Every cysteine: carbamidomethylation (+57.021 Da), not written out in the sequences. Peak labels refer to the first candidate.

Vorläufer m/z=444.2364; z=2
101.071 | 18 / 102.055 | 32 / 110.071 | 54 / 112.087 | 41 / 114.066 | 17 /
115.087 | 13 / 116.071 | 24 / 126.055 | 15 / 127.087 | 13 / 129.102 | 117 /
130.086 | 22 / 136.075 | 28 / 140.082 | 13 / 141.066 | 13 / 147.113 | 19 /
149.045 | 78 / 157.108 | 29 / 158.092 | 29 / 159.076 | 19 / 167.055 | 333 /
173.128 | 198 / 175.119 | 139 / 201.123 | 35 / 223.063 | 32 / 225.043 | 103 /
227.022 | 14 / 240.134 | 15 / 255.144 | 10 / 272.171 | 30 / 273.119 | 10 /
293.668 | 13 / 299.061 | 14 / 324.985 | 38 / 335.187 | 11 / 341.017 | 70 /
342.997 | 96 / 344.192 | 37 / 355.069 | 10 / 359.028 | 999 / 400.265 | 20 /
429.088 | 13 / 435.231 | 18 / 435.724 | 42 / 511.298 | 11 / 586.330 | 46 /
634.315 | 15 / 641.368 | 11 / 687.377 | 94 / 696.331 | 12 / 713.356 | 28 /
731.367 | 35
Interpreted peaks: 175.119 -> y1 +R, 634.315 -> y6, 731.367 -> y7 +P, 511.298 -> b5, 713.356 -> b7 +SD, 157.108 -> y1-18, 158.092 -> y1-17, 273.119 -> y2-17, 696.331 -> b7-17, 435.231 -> parent-18^2, 435.724 -> parent-17^2, 112.087 -> imm. R-17
Best hit: RPSGISDR, probability 0.90
Precursor mass error: -4.3 ppm; Share of listed intensity explained: 13%; Bond coverage: 4 of 7; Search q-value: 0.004

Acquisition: The sample was taken from Rattus norvegicus. The sample: method: nanoLC-MS/MS, data-dependent acquisition, label-free. Proteins were cut into peptides with trypsin.